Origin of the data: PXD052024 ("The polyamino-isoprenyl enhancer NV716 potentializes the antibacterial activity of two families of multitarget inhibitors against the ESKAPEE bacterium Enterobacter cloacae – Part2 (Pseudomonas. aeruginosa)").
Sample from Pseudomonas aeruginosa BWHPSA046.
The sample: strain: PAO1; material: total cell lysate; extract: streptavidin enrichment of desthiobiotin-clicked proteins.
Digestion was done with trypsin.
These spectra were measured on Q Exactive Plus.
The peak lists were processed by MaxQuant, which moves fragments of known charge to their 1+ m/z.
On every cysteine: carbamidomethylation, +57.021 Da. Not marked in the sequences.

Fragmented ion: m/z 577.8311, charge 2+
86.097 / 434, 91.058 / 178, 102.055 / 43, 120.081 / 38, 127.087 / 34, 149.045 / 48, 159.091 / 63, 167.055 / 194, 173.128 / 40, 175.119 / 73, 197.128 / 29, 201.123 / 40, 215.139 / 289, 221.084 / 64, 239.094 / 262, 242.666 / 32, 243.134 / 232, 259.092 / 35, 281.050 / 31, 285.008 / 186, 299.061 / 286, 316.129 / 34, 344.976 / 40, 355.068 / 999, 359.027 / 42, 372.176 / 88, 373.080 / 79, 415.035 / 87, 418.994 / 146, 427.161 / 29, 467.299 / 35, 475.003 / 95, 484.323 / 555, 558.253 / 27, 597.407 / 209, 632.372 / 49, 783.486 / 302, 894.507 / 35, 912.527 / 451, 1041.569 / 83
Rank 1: LEEWLPVLR - near certain
Precursor mass error: -1.6 ppm; Intensity explained: 50%; Backbone bonds with an ion: 6 of 8; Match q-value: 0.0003; Residues whose order the peaks leave open: P6-L8
Explained peaks:
484.32: y4
912.53: y7
86.10: Imm-L/I
783.49: y6
215.14: a2
243.13: b2
597.41: y5
372.18: b3
1041.57: y8
175.12: y1
159.09: Imm-W
102.06: Imm-E
467.30: y4-NH3
259.09: int. EE
316.13: int. EW
242.67: y4++
197.13: int. PV
558.25: b4